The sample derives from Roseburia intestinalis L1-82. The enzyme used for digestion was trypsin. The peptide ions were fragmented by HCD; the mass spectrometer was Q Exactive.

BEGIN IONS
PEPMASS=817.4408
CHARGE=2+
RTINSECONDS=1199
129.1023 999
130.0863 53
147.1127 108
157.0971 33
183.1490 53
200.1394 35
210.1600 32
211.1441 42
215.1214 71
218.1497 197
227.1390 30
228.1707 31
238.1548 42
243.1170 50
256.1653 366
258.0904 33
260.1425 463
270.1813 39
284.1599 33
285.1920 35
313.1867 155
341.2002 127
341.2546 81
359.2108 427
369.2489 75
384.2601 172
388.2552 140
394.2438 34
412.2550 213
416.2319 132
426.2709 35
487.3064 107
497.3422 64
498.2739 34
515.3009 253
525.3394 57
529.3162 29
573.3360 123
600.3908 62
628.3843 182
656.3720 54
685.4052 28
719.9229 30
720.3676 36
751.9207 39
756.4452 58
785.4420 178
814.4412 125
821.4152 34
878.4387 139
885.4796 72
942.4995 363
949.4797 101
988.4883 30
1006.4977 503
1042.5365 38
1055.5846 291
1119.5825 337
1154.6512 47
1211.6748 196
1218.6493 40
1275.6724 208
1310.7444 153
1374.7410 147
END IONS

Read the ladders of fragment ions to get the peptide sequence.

Precursor record: m/z 817.4408 | charge 2+ | neutral mass 1632.867 Da.

Here is the y series, read from the C-terminus and starting from water plus a proton (19.018):
y1 147.1127: +128.0949 = K
y2 218.1497: +71.0370 = A
y4 388.2552: +170.1055 = possibly A + V, or G + L/I (order not shown)
y6 573.3360: +185.0808 = possibly A + N, or G + Q (order not shown)
y7 720.3676: +147.0316 = M(+15.99)
y8 821.4152: +101.0476 = T
y9 878.4387: +57.0235 = G
y10 949.4797: +71.0410 = A
y11 1006.4977: +57.0180 = G
y12 1119.5825: +113.0848 = L/I
y13 1218.6493: +99.0668 = V
y14 1275.6724: +57.0231 = G
y15 1374.7410: +99.0686 = V
Final y -> MH+: 259.13 = possibly K + M (order not shown)

b series, read from the N-terminus, starting from a proton (1.007):
b2 260.1425: +259.1352 = possibly K + M (order not shown)
b3 359.2108: +99.0683 = V
b4 416.2319: +57.0211 = G
b5 515.3009: +99.0690 = V
b6 628.3843: +113.0834 = L/I
b7 685.4052: +57.0209 = G
b8 756.4452: +71.0400 = A

Putting the steps together: {259.1352}VGVLGAGTM[Oxidation]{185.0808}{170.1055}AK. This is not a full sequence. I and L are not distinguished.

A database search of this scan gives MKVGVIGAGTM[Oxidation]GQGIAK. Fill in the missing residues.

- MK: calculated 259.135, observed 259.1352
- GQ: calculated 185.080, observed 185.0808
- GI: calculated 170.106, observed 170.1055
The peptide's calculated mass is 1632.869 Da.

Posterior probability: 99%
Peak labels:
129.1023 → y1-H2O
130.0863 → y1-NH3
147.1127 → y1
157.0971 → int. VG
200.1394 → y2-H2O
218.1497 → y2
228.1707 → int. KV
243.1170 → b2-NH3
256.1653 → int. VGV
260.1425 → b2
270.1813 → int. GVI
285.1920 → int. KVG
341.2002 → b3-H2O
359.2108 → b3
369.2489 → int. VGVI
384.2601 → int. KVGV
388.2552 → y4
416.2319 → b4
487.3064 → a5
498.2739 → b5-NH3
515.3009 → b5
573.3360 → y6
600.3908 → a6
628.3843 → b6
656.3720 → y7-CH4SO
685.4052 → b7
719.9229 → y16-CH4SO^2
720.3676 → y7
751.9207 → y16^2
756.4452 → b8
785.4420 → precursor-CH4SO^2
814.4412 → y9-CH4SO
821.4152 → y8
878.4387 → y9
885.4796 → y10-CH4SO
942.4995 → y11-CH4SO
949.4797 → y10
988.4883 → y11-H2O
1006.4977 → y11
1055.5846 → y12-CH4SO
1119.5825 → y12
1154.6512 → y13-CH4SO
1211.6748 → y14-CH4SO
1218.6493 → y13
1275.6724 → y14
1310.7444 → y15-CH4SO
1374.7410 → y15